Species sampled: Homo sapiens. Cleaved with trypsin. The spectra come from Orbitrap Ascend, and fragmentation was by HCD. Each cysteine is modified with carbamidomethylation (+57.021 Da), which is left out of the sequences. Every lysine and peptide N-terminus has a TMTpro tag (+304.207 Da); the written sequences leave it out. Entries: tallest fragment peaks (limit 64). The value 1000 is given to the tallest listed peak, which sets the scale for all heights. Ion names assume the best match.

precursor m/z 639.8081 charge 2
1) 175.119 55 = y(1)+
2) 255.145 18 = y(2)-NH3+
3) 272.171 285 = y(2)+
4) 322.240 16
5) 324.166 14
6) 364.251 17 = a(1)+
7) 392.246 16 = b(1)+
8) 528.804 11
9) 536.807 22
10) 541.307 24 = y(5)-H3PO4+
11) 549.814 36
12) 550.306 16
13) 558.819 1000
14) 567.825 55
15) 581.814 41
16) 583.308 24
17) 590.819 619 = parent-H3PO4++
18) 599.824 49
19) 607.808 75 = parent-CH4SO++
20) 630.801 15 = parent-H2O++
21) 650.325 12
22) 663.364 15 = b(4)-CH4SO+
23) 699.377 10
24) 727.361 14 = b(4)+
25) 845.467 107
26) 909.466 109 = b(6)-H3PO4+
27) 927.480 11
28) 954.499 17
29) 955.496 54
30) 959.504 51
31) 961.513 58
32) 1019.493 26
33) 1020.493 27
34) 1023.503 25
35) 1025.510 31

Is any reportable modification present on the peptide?
Yes, specifically oxidation on M2 and phosphorylation on S6.

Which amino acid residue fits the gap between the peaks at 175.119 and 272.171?
Gap 97.052: proline (P), residue mass 97.053.

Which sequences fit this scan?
{"SM[Oxidation]TSLS[Phospho]PR": "secure, 98%"}